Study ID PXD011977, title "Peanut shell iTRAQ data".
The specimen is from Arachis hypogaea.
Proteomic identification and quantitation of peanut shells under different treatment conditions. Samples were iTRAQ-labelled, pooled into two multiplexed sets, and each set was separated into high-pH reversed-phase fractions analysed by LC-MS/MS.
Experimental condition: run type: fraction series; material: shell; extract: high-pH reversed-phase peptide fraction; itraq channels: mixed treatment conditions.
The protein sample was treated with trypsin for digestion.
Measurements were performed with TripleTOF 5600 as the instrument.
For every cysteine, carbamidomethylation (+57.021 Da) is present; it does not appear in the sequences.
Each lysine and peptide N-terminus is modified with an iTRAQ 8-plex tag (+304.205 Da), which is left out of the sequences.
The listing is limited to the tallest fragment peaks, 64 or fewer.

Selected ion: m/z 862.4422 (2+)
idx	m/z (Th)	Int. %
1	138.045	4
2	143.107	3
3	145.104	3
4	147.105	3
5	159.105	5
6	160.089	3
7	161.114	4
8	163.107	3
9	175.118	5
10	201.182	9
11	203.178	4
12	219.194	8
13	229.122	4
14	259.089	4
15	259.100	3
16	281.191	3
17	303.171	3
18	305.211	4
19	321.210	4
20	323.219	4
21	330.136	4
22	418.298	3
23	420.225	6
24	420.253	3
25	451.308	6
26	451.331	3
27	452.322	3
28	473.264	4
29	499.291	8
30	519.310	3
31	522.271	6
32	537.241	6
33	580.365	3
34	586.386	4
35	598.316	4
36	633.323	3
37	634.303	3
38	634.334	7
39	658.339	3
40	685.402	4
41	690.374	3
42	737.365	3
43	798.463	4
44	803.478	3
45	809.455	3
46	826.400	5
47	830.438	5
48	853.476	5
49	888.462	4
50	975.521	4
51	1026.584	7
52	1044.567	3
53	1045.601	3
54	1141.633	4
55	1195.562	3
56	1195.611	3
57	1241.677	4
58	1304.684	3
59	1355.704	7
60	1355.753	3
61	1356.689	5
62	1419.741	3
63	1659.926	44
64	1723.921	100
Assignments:
| m/z | ion |
|---|---|
| 175.118 | y1 |
| 305.211 | intact tag |
| 519.310 | b2 |
| 537.241 | y5 |
| 634.334 | b3 |
| 685.402 | y7-CH4SO |
| 975.521 | b6 |
| 1026.584 | y10-CH4SO |
| 1141.633 | y11-CH4SO |
| 1304.684 | y12 |
| 1723.921 | precursor |
Match: DVDEVLLVGGM[Oxidation]TR
Estimated confidence: fairly high, 90%
Alternatives: -
Modifications: oxidation on M11
Calculated monoisotopic mass: 1722.9129 Da
Matched intensity: 37%
Bonds covered: 6 of 12
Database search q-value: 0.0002